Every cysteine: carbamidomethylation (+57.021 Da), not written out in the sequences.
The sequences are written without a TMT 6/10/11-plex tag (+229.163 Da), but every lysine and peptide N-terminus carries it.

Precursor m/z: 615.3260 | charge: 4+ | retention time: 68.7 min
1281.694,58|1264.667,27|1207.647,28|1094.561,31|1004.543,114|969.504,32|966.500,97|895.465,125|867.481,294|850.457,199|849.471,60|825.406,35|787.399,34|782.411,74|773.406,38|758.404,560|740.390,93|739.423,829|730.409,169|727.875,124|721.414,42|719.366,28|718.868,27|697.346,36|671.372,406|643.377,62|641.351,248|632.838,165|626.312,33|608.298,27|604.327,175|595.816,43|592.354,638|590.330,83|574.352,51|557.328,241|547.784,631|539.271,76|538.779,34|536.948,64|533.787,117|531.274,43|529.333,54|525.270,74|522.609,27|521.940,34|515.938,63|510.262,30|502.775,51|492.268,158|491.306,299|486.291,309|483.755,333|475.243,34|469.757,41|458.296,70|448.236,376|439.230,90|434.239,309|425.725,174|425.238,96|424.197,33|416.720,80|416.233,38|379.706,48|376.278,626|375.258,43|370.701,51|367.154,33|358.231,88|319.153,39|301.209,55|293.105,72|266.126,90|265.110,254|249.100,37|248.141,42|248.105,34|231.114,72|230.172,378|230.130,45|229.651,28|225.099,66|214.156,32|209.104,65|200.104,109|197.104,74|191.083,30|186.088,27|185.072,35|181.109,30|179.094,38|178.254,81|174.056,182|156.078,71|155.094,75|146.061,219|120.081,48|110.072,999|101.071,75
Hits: {"AGQANSHAQIGW(kyn)HQFTDK": "probable, 90%"}
Modified residues: oxidation to kynurenine on W12 | Molecular formula: C102[13C]8H166N30[15N]2O32 | Theoretical neutral mass: 2457.2555 Da | Mass error: +7.9 ppm | Intensity explained: 75% | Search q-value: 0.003 | Source protein: Uracil-DNA glycosylase (ung, B8FSV8) | Protein's organism: Desulfitobacterium hafniense | Residues the ladder does not order: none
Fragment assignments: 110.072 imm(H), 739.423 y(4), 592.354 y(3), 547.784 b(9)++, 376.278 y(1), 758.404 b(6), 671.372 b(5), 230.172 intact tag, 448.236 b(7)++, 483.755 b(8)++, 486.291 b(3), 491.306 y(2), 867.481 y(5), 557.328 b(4), 850.457 y(5)-NH3, 604.327 b(10)++, 730.409 a(6), 632.838 b(11)++, 895.465 b(7), 727.875 b(12)++, 1004.543 y(6), 200.104 QA internal, 966.500 b(8), 425.238 y(5)-H2O++, 740.390 b(6)-H2O, 266.126 HQ internal, 439.230 b(7)-H2O++, 358.231 b(2), 539.271 b(9)-NH3++, 101.071 imm(Q), 197.104 SH-CO internal, 782.411 y(11)++, 458.296 a(3), 225.099 SH internal, 209.104 HA internal, 643.377 a(5), 849.471 y(5)-H2O, 301.209 b(1), 529.333 a(4), 502.775 y(6)++, 120.081 imm(F), 595.816 b(10)-NH3++, 531.274 b(13)+++, 721.414 y(4)-H2O, 773.406 y(11)-H2O++, 475.243 b(8)-NH3++, 538.779 b(9)-H2O++, 521.940 y(11)+++, 248.105 GW(kyn) internal, 787.399 b(13)-H2O++, 424.197 SHAQ internal, 1094.561 b(9), 181.109 HA-CO internal, 1207.647 b(10), 719.366 b(12)-NH3++, 186.088 GQ internal, 718.868 b(12)-H2O++, 1264.667 b(11)

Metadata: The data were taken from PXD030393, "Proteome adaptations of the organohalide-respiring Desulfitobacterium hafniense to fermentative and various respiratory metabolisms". Organism of origin: Desulfitobacterium hafniense DCB-2. Sample details: strain: DCB-2; material: cells; extract: OFF-Gel peptide fraction; fraction: 10. Proteins were digested with trypsin. Precursors were fragmented using HCD; instrument: Orbitrap Fusion Lumos.